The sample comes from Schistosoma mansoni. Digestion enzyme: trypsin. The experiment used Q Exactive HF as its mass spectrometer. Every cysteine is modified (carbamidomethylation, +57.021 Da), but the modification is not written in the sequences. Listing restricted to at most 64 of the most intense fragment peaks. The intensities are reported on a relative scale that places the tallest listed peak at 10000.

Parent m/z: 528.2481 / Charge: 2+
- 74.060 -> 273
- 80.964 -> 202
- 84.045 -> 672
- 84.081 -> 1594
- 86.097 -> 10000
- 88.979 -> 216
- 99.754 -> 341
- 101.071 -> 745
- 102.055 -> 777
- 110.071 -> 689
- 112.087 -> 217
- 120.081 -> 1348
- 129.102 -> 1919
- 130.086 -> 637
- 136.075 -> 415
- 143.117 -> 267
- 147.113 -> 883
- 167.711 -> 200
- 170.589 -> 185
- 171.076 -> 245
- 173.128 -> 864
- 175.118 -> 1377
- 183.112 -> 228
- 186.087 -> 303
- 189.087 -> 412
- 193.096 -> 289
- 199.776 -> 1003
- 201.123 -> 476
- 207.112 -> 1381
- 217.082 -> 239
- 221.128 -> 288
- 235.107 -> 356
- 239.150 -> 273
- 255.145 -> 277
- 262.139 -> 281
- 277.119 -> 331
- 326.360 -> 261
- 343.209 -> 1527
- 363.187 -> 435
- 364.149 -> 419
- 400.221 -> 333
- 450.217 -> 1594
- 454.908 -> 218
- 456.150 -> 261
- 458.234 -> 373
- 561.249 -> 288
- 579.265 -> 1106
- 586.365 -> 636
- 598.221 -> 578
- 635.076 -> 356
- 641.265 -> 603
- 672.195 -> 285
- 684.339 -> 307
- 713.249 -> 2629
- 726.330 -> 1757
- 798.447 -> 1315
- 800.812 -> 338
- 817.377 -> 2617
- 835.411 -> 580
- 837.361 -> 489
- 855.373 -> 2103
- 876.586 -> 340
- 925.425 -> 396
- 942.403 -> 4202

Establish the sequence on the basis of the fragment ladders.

Neutral precursor mass: 1054.482 Da, from m/z 528.2481 at charge 2+.

Series: y; read from: C-terminus; start: water plus a proton (19.018):
y1 147.113: +128.095 = K
y2 262.139: +115.026 = D
y3 363.187: +101.048 = T
y4 450.217: +87.030 = S
y5 579.265: +129.048 = E
y6 726.330: +147.065 = F
y7 855.373: +129.043 = E
y8 942.403: +87.030 = S
The whole peptide (MH+) lies 113.09 above the last y ion, matching L/I

With a calculated mass of 1054.482 Da, ISEFESTDK is the matched peptide. The masses do not tell L from I, so that choice is not read from the ladders.

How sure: near certain, 99%
Ion assignments:
ion	m/z
y1	147.113
y2	262.139
y3	363.187
y4	450.217
y5	579.265
y6	726.330
y7	855.373
y8	942.403
b2	201.123
y1-18	129.102
y1-17	130.086
y5-18	561.249
y7-18	837.361
b2-18	183.112
a2	173.128
int ST-18	171.076
int ST	189.087
int SE	217.082
int EF	277.119
int SEF	364.149
immonium T	74.060
immonium E-18	84.045
immonium K-17	84.081
immonium L/I	86.097
immonium E	102.055
immonium F	120.081